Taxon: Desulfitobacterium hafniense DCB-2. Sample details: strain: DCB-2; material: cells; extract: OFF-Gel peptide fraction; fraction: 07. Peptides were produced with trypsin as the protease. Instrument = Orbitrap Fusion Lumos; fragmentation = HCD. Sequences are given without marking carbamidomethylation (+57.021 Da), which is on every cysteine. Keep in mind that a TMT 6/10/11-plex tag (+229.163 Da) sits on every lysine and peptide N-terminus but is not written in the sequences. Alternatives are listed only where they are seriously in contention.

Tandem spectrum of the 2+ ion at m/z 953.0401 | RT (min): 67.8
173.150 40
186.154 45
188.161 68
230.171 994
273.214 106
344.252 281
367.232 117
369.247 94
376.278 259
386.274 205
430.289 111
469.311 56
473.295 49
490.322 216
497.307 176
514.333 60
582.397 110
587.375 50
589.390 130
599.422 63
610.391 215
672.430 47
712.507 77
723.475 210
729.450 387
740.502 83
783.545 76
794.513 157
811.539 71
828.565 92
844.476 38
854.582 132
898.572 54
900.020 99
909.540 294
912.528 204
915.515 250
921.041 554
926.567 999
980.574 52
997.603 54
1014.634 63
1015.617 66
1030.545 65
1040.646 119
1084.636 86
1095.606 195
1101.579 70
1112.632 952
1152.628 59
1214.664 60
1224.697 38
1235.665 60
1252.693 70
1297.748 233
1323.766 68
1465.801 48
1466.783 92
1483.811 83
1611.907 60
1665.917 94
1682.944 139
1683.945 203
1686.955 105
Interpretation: RQILADADGM[Oxidation]VNK, 99%
Mods: oxidation on M10
Chemical formula: C75[13C]8H143N21[15N]2O25S
Theoretical neutral mass: 1904.0555 Da
Precursor error: +5.3 ppm
Cleavages seen: 10 of 12
Organism: Desulfitobacterium hafniense
Order not fixed by the main ion series: G9-M10
Peaks accounted for: b6 = 926.57; intact tag = 230.17; b8 = 1112.63; parent-CH4SO(2+) = 921.04; y5-CH4SO = 729.45; b6-NH3 = 909.54; y1 = 376.28; y7-CH4SO = 915.52; y2 = 490.32; b3-NH3 = 610.39; b4-NH3 = 723.48; b1 = 386.27; b8-NH3 = 1095.61; b2-NH3 = 497.31; b5-NH3 = 794.51; y3 = 589.39; a8 = 1084.64; b4 = 740.50; a4 = 712.51; a5 = 783.55; b5 = 811.54; y9-CH4SO = 1101.58; b10-CH4SO = 1252.69; y8-CH4SO = 1030.55; a3 = 599.42; y10-CH4SO = 1214.66; b2 = 514.33; b9-NH3 = 1152.63; a6 = 898.57; b7 = 997.60; b7-NH3 = 980.57; y2-NH3 = 473.30; b12-CH4SO = 1465.80; y4-CH4SO = 672.43; y6-CH4SO = 844.48